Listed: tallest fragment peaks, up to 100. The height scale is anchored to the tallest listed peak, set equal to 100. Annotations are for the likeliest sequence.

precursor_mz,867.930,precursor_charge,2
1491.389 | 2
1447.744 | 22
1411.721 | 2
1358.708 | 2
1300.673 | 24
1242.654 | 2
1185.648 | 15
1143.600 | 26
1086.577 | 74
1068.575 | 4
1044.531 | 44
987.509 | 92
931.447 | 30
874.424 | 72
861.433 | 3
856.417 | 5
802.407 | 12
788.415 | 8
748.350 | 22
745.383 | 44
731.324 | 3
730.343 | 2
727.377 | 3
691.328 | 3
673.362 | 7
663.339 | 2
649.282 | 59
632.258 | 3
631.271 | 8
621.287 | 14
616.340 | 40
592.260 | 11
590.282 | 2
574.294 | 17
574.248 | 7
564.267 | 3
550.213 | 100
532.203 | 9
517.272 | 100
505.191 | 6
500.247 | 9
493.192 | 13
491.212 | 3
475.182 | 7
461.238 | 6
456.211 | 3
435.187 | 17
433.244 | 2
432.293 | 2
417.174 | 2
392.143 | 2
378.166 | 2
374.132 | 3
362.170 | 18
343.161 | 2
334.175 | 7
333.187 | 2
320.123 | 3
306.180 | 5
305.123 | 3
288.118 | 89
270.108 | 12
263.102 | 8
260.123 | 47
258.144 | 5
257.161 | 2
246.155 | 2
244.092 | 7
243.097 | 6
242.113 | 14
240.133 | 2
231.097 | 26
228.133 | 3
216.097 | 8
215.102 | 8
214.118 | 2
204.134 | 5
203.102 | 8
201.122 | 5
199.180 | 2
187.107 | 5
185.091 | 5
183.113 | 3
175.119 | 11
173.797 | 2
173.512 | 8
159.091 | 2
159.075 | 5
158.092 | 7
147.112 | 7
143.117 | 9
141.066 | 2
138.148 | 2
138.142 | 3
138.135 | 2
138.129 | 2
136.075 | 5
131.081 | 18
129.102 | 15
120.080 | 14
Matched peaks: 120.08 is immonium F, 131.08 is a1, 158.09 is y1-17, 159.08 is b1, 175.12 is y1, 185.09 is int. PS, 187.11 is int. DV-28, 215.10 is int. DV, 246.16 is y2, 260.12 is a2, 263.10 is int. FD, 270.11 is b2-18, 288.12 is b2, 333.19 is y3, 343.16 is int. PSSA, 362.17 is int. FDV, 374.13 is int. EFD-18, 392.14 is int. EFD, 417.17 is b3-18, 435.19 is b3, 461.24 is int. FDVV, 491.21 is int. EFDV, 500.25 is y5-17, 517.27 is y5, 532.20 is b4-18, 550.21 is b4, 616.34 is y6, 621.29 is a5, 631.27 is b5-18, 649.28 is b5, 727.38 is y7-18, 730.34 is b6-18, 745.38 is y7, 748.35 is b6, 856.42 is y8-18, 861.43 is b7, 874.42 is y8, 987.51 is y9, 1068.58 is y10-18, 1086.58 is y10, 1185.65 is y11, 1300.67 is y12, 1447.74 is y13
Peptide: (+57.02)-TEFDVVIEEVPSSAR
Assignment confidence: 0.65
Next best: TE(+57.02)FDVVIEEVPSSAR [0.10]
The site of the modification is ambiguous.
Observed mass: 1733.845 Da

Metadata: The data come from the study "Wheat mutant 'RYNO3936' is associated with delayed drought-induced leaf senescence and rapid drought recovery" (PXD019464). The sample derives from Triticum aestivum. The sample: material: leaf. Digested with trypsin. MS instrument: Orbitrap Fusion.